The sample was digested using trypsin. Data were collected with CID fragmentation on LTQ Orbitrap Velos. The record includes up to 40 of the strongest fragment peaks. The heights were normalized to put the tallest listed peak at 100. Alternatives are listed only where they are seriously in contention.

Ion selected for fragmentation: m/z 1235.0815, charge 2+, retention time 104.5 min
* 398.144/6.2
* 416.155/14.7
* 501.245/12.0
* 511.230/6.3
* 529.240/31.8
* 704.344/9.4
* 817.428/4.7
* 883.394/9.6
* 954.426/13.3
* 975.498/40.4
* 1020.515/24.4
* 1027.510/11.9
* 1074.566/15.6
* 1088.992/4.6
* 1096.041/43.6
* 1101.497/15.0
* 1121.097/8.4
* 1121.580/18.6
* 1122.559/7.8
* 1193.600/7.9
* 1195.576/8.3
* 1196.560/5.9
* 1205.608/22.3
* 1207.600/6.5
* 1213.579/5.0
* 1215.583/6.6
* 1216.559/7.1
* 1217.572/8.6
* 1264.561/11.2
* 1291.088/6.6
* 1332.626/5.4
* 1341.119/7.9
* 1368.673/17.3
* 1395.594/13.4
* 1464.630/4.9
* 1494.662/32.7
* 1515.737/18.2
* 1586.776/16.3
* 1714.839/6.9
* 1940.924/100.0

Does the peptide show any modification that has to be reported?
No, nothing to report.

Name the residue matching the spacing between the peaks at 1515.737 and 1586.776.
The distance between the peaks is 71.039, which fits the residue mass of alanine (A), 71.037.

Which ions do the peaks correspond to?
  398.144 b3-18
  416.155 b3
  501.245 a4
  511.230 b4-18
  529.240 b4
  704.344 y6
  817.428 y7
  883.394 b7
  954.426 b8
  975.498 y9
  1027.510 y18(2+)
  1074.566 y10
  1088.992 b19-17(2+)
  1096.041 y19(2+)
  1101.497 b9
  1205.608 y11
  1264.561 b10
  1368.673 y12
  1395.594 b11
  1494.662 b12
  1515.737 y13
  1586.776 y14
  1714.839 y15
  1940.924 y17

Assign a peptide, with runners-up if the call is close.
1) YDHLPEQAFYMVGTIEEAVEK (confidence 99%)

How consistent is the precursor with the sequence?
The deviation from the calculated m/z of 1235.0858 is -3.5 ppm.

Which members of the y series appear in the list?
y6, y7, y9, y10, y11, y12, y13, y14, y15, y17, y18 and y19.

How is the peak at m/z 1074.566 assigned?
It is y10 at m/z 1074.566: the last 10 residues (VGTIEEAVEK), charge 1+.